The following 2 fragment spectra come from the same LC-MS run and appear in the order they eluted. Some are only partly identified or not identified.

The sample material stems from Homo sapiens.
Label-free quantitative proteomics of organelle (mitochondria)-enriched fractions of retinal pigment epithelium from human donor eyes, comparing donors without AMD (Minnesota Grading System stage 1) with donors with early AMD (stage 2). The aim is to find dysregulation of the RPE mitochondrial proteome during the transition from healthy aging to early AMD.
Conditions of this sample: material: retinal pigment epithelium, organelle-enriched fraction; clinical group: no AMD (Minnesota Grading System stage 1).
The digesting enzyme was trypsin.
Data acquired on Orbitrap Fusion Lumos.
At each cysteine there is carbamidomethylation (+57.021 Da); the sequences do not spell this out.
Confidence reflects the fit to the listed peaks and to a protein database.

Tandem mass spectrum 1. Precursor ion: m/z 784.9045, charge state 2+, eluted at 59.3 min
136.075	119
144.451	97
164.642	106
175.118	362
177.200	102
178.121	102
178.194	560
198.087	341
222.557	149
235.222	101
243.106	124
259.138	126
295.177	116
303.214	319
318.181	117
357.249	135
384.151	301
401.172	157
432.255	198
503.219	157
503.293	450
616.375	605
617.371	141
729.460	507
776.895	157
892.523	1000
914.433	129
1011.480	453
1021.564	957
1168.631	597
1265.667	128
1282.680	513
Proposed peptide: no confident match

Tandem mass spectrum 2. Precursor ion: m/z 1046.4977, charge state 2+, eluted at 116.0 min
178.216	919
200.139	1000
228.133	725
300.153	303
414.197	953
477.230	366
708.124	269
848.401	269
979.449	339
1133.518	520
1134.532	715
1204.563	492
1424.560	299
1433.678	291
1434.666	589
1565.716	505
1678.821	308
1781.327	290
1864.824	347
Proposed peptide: unknown
A peptide near this m/z would explain some peaks: NIADLMTQAGVEELESENK/2 at m/z 1046.00, with b2 = 228.133, b4 = 414.197, y4 = 477.230, y7 = 848.401, y11 = 1204.563, y13 = 1433.678